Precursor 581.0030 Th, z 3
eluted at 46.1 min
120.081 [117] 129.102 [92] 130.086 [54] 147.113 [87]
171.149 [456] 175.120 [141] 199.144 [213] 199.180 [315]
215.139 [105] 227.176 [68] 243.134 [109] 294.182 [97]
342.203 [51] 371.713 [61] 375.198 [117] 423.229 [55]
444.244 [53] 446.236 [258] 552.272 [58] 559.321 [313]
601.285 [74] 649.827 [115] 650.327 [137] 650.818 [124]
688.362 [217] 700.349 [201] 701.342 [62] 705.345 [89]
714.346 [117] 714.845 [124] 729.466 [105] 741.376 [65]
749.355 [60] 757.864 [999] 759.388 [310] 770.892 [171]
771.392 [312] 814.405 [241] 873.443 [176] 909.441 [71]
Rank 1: RKENEIELSLLQLR
Conf.: tentative
Close rivals: none found
Fragment ions: 175.120 -> y1, 729.466 -> y6

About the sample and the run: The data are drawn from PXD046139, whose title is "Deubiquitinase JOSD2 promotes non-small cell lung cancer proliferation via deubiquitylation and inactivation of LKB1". Source organism: Homo sapiens. Conditions of this sample: material: cell lysate affinity pull-down. Digestion enzyme: trypsin. Fragment spectra were generated by HCD and measured on Q Exactive Plus.